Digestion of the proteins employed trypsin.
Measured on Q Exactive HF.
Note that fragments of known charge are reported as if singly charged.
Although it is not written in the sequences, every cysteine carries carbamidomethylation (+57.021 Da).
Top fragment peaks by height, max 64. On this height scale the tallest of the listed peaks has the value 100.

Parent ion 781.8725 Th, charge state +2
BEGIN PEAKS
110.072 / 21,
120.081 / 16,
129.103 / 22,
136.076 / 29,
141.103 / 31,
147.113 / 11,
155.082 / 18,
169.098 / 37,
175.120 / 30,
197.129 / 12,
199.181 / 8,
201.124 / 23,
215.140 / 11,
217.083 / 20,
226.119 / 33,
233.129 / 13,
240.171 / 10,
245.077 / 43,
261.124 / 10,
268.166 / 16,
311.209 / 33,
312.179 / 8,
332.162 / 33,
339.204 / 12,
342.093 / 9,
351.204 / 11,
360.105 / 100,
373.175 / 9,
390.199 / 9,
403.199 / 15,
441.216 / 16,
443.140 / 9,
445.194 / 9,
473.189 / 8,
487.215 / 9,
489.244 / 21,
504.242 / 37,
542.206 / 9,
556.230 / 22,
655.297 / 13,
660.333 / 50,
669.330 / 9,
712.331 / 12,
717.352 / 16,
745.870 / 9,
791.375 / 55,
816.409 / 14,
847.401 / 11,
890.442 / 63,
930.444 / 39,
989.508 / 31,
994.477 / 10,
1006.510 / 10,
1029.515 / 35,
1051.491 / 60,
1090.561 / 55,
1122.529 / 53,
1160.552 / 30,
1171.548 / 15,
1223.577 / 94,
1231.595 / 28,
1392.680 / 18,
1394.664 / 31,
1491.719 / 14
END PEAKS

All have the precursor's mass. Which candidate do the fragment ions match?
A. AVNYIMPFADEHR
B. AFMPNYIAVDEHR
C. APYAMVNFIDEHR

Answer: C, APYAMVNFIDEHR.

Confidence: confident
Peak annotations:
110.07	Imm-H
120.08	Imm-F
136.08	Imm-Y
141.10	a2
169.10	b2
175.12	y1
312.18	y2
332.16	b3
403.20	b4
441.22	y3
669.33	y5
816.41	y6
930.44	y7
989.51	b9-H2O
1029.52	y8
1122.53	b10
1160.55	y9
1231.60	y10
1394.66	y11
1491.72	y12
Looks chimeric with: DEDITVVMGVNQDK, charge 2, m/z 781.87; its peaks: y1 147.11, b2 245.08, b3 360.11, y3 390.20, b4 473.19, y4 504.24, y6 660.33, y7 791.38, y8 890.44, y10 1090.56